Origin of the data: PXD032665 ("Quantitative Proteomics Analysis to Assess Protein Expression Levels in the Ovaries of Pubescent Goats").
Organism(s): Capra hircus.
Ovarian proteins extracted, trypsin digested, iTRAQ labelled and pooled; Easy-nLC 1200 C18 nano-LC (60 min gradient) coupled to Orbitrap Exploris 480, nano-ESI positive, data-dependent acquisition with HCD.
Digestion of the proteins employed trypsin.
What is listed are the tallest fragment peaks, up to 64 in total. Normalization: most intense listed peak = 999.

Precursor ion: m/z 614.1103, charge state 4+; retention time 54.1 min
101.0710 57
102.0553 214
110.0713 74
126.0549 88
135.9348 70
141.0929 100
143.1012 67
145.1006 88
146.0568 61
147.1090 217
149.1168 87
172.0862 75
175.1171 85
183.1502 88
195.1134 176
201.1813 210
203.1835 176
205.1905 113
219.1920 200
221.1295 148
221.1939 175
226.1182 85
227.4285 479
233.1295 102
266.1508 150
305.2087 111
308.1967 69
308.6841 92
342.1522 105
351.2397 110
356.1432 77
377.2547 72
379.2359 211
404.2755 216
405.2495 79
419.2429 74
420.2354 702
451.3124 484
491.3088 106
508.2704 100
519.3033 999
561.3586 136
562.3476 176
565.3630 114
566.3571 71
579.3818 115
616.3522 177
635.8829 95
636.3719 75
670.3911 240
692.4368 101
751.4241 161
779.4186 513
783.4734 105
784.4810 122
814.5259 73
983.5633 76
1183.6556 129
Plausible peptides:
1. (+304.21)-DVPYPPPLPPAIEAIQK(+304.21) (confident, 99%)
Modifications: an iTRAQ 8-plex tag on the N-terminus and an iTRAQ 8-plex tag on K17 | Elemental formula: C102[13C]14H185N25[15N]2O30 | Calculated monoisotopic mass: 2452.4191 Da | Taxon: Capra hircus | Precursor neutral mass: 2452.412 Da
Marked peaks: 101.0710 imm. Q, 102.0553 imm. E, 305.2087 intact tag, 308.1967 int PPL, 420.2354 b_1, 451.3124 y_1, 491.3088 a_2, 508.2704 int PPAIE, 519.3033 b_2, 561.3586 y_2-H2O, 562.3476 y_2-NH3, 616.3522 b_3, 635.8829 y_9(2+), 751.4241 a_4, 779.4186 b_4, 1183.6556 b_8